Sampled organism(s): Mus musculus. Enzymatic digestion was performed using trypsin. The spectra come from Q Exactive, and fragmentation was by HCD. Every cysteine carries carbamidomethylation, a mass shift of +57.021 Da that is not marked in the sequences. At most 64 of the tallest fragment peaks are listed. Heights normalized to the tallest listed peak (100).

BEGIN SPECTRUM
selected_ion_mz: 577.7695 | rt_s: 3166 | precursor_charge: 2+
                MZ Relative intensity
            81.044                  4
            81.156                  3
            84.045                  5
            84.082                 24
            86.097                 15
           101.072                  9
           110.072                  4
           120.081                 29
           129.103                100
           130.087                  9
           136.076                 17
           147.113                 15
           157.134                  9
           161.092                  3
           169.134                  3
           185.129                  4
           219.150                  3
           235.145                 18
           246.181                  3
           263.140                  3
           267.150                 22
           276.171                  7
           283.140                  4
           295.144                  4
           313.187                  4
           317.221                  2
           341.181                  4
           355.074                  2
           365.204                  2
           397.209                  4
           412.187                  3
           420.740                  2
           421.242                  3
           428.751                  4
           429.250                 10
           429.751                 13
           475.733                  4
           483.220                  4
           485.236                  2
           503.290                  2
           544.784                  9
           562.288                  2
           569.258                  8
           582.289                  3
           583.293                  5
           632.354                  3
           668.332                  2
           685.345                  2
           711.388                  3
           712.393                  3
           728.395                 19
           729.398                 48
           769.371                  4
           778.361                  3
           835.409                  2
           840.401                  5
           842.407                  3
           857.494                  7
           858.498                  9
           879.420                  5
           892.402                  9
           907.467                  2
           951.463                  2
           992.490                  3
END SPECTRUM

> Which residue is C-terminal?
K, that is, lysine.

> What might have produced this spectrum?
YVNSEFHMK (confidence 98%)

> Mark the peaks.
84.045  imm. E-H2O
84.082  imm. K-NH3
110.072  imm. H
120.081  imm. F
129.103  y1-H2O
130.087  y1-NH3
136.076  imm. Y
147.113  y1
235.145  a2
263.140  b2
562.288  y4
569.258  p-NH3 2+
778.361  y6
892.402  y7

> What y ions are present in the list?
y1, y4, y6 and y7.

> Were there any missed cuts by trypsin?
There are none.